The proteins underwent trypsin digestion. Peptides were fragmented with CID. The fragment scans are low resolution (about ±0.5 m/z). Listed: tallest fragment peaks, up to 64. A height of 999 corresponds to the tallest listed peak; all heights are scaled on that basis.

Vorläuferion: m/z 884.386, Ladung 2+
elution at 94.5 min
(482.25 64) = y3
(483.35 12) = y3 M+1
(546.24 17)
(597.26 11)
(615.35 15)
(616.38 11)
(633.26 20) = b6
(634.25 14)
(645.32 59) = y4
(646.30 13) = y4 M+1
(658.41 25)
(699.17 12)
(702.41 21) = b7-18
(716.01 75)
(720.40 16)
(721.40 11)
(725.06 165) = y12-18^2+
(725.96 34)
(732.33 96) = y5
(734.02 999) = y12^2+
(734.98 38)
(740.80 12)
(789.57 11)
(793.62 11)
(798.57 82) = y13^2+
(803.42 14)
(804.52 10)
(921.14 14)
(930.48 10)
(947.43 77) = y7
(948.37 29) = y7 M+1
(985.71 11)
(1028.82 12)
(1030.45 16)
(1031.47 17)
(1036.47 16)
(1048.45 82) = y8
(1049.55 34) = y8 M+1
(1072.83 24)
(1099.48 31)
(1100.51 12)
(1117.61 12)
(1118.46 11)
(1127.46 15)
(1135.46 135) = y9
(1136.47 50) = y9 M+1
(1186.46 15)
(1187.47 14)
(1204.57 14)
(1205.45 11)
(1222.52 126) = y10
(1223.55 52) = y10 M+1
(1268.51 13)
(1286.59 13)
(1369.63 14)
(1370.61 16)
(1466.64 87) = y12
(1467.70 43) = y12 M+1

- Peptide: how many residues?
  Its length is 15 residues.

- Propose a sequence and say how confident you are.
  ATEPFSSTNTSYC(+57.02)FR 99%

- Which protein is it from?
  Putative DNA-binding protein (Bd1709, Q6MMC7, Bdellovibrio bacteriovorus), residues 2 to 16.

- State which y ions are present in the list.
  y3, y4, y5, y7, y8, y9, y10, y12 and y13.

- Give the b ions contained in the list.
  b6.

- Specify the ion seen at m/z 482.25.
  The peak at m/z 482.25 belongs to y3, i.e. the last 3 residues (CFR), charge 1+.